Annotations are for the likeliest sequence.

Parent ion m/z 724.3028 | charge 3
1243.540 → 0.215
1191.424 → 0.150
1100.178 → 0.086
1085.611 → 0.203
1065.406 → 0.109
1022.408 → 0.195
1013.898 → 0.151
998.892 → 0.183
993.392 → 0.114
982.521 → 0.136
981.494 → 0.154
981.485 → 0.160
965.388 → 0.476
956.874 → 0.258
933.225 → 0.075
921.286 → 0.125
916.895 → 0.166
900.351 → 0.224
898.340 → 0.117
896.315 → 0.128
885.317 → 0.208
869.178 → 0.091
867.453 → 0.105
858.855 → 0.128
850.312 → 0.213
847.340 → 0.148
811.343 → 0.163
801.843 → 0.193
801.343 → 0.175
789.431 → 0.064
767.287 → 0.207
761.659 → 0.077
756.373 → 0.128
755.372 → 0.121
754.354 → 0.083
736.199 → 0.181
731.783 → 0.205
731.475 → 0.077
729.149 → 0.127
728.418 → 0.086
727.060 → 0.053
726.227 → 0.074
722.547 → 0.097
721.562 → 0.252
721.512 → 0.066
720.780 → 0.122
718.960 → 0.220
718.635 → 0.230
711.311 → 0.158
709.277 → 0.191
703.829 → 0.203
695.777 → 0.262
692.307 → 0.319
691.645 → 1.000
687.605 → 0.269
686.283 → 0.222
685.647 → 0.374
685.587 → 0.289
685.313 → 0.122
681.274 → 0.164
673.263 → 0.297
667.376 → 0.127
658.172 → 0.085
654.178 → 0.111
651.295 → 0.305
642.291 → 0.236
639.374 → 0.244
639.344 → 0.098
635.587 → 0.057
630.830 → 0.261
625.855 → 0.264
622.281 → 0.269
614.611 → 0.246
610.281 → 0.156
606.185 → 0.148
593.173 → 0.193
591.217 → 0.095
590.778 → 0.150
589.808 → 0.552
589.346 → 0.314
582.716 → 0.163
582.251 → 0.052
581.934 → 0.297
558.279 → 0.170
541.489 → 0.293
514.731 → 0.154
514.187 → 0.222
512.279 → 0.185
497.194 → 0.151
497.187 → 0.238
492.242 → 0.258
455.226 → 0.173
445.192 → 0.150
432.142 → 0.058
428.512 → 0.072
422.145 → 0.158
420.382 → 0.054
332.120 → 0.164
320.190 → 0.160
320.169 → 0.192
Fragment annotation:
* 320.169 = y6^2
* 455.226 = b4
* 497.187 = b8-H3PO4^2
* 630.830 = y12-H3PO4^2
* 639.344 = y6
* 691.645 = prec-H3PO4^3
* 709.277 = b11^2
* 718.635 = prec-NH3^3
* 754.354 = y7
* 801.343 = y13^2
* 801.843 = y13^2 13C
* 858.855 = y14^2
* 867.453 = y8
* 896.315 = b7-H3PO4
* 981.485 = y9
* 998.892 = b17^2
Top hit: KNPDDY[Phospho]T[Phospho]PVNIDGAHAQR
Match confidence: very strong
PTMs: phosphorylation on Y6 and phosphorylation on T7; Formula: C85H133N27O36P2; Calculated monoisotopic mass: 2169.8882 Da; Intensity explained: 19%; Bond coverage: 7 of 17; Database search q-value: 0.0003; From protein: Deubiquitinating protein VCPIP1 (VCPIP1, Q96JH7); Protein positions: 658-675; Species: Homo sapiens; Observed mass: 2169.887 Da; Order not fixed by the main ion series: K1-D4, Y6-V9, G13-Q17

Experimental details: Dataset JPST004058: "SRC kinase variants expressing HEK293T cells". The sample derives from Homo sapiens. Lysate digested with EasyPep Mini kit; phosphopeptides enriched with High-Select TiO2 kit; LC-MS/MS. Sample details: strain: HEK293T; material: cell lysate; extract: TiO2 phosphopeptide enrichment. Enzyme used for proteolysis: trypsin.